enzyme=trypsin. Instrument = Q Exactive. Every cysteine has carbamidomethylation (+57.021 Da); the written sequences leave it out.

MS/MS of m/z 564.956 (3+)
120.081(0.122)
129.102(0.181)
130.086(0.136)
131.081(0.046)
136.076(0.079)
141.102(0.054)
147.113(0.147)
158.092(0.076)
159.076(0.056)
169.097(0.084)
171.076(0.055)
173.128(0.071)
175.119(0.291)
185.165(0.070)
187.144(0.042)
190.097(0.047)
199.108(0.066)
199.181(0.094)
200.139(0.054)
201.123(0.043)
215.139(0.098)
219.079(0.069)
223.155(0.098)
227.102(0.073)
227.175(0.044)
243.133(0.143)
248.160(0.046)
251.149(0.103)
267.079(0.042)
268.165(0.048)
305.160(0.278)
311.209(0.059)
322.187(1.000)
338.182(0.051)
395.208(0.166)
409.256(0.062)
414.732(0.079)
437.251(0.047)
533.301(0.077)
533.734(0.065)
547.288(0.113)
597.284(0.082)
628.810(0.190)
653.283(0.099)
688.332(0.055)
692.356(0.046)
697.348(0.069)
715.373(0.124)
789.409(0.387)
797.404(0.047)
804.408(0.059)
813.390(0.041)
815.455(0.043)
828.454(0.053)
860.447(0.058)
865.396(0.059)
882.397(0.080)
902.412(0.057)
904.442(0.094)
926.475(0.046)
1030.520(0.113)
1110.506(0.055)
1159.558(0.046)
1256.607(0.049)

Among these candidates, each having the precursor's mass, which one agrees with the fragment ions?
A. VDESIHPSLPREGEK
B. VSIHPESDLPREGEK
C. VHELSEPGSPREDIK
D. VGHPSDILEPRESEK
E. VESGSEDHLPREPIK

Answer B: VSIHPESDLPREGEK.

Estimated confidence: 0.99
Ion assignments: 129.102 is y1-H2O, 130.086 is y1-NH3, 147.113 is y1, 169.097 is b2-H2O, 338.182 is SIH internal, 409.256 is a4, 414.732 is y7++, 437.251 is b4, 628.810 is y11++, 688.332 is y12-H2O++, 697.348 is y12++, 715.373 is y6, 797.404 is y14++, 828.454 is y7, 865.396 is b8, 1030.520 is y9, 1159.558 is y10, 1256.607 is y11